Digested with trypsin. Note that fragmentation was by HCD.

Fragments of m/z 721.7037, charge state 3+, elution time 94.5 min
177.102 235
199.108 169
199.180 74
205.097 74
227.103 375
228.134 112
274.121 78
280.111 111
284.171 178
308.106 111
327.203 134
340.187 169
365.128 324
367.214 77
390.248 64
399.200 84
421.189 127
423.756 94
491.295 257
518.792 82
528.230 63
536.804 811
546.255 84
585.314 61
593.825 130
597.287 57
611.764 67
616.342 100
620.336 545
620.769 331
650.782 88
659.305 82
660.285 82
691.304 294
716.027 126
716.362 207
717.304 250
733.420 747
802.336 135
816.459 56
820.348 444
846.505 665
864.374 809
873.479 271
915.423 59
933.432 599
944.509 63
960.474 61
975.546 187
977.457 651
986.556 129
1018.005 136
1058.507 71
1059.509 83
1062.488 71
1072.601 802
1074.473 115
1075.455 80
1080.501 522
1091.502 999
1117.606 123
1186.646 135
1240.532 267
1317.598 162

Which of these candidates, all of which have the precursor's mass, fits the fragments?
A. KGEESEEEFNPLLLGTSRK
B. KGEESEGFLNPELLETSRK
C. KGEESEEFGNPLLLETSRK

B fits best. The number of matched b and y ions is 4 for A, 21 for B and 11 for C.

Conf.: 99%
Peak annotations: 177.102 is internal GF-CO | 199.108 is internal PE-CO | 205.097 is internal GF | 227.103 is internal PE | 228.134 is internal LN | 340.187 is internal PEL | 367.214 is y6^2+ | 390.248 is y3 | 423.756 is y7^2+ | 491.295 is y4 | 536.804 is y9^2+ | 546.255 is b10^2+ | 585.314 is y10-NH3^2+ | 593.825 is y10^2+ | 620.336 is y5 | 650.782 is b12-NH3^2+ | 659.305 is b12^2+ | 660.285 is b6 | 716.027 is parent-NH3^3+ | 716.362 is parent-NH3^3+ M+1 | 717.304 is b7 | 733.420 is y6 | 846.505 is y7 | 864.374 is b8 | 975.546 is y8 | 977.457 is b9 | 1018.005 is y18^2+ | 1072.601 is y9 | 1074.473 is b10-NH3 | 1091.502 is b10 | 1186.646 is y10 | 1317.598 is b12